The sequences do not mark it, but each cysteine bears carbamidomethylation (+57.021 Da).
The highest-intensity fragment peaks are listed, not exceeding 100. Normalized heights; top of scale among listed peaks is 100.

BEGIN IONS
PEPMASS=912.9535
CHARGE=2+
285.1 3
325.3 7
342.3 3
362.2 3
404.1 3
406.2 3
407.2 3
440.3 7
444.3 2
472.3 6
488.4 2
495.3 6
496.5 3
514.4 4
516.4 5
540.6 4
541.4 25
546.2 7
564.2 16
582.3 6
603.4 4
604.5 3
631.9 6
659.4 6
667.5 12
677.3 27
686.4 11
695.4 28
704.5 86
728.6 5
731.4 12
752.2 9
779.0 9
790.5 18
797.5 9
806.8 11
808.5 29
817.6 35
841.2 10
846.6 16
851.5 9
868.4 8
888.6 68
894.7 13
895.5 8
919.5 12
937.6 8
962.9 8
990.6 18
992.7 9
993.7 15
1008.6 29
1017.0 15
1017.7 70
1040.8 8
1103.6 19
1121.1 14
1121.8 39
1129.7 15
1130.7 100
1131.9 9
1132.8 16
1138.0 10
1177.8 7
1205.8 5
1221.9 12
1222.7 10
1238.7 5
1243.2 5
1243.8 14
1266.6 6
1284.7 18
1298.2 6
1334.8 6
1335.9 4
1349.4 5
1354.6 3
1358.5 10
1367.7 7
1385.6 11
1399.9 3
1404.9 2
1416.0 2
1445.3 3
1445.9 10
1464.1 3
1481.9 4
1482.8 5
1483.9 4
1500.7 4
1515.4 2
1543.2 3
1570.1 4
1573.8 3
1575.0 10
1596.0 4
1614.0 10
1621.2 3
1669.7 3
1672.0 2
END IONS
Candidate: SYESDILEALYTDLGK[Label:13C(6)15N(2)]
Confidence: firm, 99%
Monoisotopic mass: 1823.8920 Da
Mass error: +0.2 ppm
Explained intensity: 65%
From protein: Aldehyde dehydrogenase (NWMN_1858, A0A0H3KDU5)
Protein positions: 39-54
Protein's organism: Staphylococcus aureus
Precursor neutral mass: 1823.892 Da
Explained peaks: y10 at 1130.7; y6 at 704.5; y9 at 1017.7; y8 at 888.6; b10 at 1121.8; y7 at 817.6; b9 at 1008.6; b7 at 808.5; b6 at 695.4; b6-H2O at 677.3; y5 at 541.4; b10-H2O at 1103.6; b11 at 1284.7; b9-H2O at 990.6; b7-H2O at 790.5; b5-H2O at 564.2; y11 at 1243.8; a6 at 667.5; b8-H2O at 919.5; b12 at 1385.6; y13 at 1445.9; b14 at 1614.0; y14 at 1575.0; y10 isotope at 1131.9; y14-H2O++ at 779.0; b8 at 937.6; b12-H2O at 1367.7; y3 at 325.3; y4 at 440.3; b5 at 582.3; b11-H2O at 1266.6; b13-H2O at 1482.8; b13 at 1500.7; b13-H2O isotope at 1483.9; b3-H2O at 362.2

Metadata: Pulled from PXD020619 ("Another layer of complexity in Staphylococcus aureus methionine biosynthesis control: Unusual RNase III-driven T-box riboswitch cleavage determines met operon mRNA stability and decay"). The sample was obtained from Staphylococcus aureus subsp. aureus str. Newman. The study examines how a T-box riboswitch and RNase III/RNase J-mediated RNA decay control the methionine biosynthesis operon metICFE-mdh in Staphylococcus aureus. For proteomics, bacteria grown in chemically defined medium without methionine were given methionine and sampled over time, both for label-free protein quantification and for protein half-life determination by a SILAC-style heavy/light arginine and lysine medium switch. Conditions of this sample: strain: Newman; material: cells; medium: chemically defined medium without methionine; treatment: methionine addition after methionine deprivation; dose: 10 mM methionine. The enzyme used for digestion was trypsin. Fragment tolerance: 0.5 m/z.